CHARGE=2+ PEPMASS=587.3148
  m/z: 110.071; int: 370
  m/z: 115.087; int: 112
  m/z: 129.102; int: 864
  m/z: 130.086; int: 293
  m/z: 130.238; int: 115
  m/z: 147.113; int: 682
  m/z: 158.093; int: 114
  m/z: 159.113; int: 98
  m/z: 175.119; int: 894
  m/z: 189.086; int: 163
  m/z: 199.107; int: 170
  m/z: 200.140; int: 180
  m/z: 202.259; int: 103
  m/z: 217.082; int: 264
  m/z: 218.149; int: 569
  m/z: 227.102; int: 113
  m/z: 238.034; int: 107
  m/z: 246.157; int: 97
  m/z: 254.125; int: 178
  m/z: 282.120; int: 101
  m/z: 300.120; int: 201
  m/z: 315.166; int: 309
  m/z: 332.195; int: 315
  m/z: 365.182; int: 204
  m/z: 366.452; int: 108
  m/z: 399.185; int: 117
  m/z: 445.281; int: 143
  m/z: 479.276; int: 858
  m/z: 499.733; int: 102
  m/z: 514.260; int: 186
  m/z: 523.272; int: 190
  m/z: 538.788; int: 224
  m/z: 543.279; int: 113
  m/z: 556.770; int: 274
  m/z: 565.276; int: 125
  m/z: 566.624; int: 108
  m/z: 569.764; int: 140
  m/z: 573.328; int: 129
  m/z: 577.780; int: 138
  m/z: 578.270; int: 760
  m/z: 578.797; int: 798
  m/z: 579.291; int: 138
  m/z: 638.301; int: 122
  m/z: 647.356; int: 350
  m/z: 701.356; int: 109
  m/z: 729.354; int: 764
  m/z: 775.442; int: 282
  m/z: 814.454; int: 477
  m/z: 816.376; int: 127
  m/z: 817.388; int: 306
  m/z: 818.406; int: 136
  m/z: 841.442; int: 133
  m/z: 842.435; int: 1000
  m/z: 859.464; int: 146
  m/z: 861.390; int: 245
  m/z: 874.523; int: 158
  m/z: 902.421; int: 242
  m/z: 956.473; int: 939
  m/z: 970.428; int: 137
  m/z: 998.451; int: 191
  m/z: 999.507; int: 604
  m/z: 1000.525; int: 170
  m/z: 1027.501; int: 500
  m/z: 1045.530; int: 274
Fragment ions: [(147.113, "y1 +K"), (218.149, "y2 +A"), (332.195, "y3 +N"), (445.281, "y4 +I"), (573.328, "y5 +Q"), (479.276, "y8 2+ +VRE"), (217.082, "b2 +SE"), (729.354, "b6"), (365.182, "b6 2+"), (842.435, "b7 +I"), (956.473, "b8 +N"), (1027.501, "b9 +A"), (514.260, "b9 2+"), (129.102, "y1-H2O"), (130.086, "y1-NH3"), (200.140, "y2-H2O"), (315.166, "y3-NH3"), (841.442, "y7-NH3"), (189.086, "a2"), (701.356, "a6"), (578.797, "precursor-NH3 2+")]
Top candidate: SEVREQINAK (prob. 0.99)
Mods: none; Theoretical neutral mass: 1172.6149 Da; Error: +0.1 ppm; Share of listed intensity explained: 50%; Backbone bonds with an ion: 6 of 9; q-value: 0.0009; Residues whose order the peaks leave open: S1-E2, V3-E5

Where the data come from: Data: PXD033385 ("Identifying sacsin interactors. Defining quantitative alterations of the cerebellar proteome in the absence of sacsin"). Organisms in this study: Homo sapiens and Mus musculus. Experimental condition: strain: C57BL/6; material: cerebellum; genotype: wild type; extract: whole tissue lysate (8 M urea); method: Orbitrap Exploris 480. Proteins were proteolysed with trypsin. Method used for fragmentation: HCD.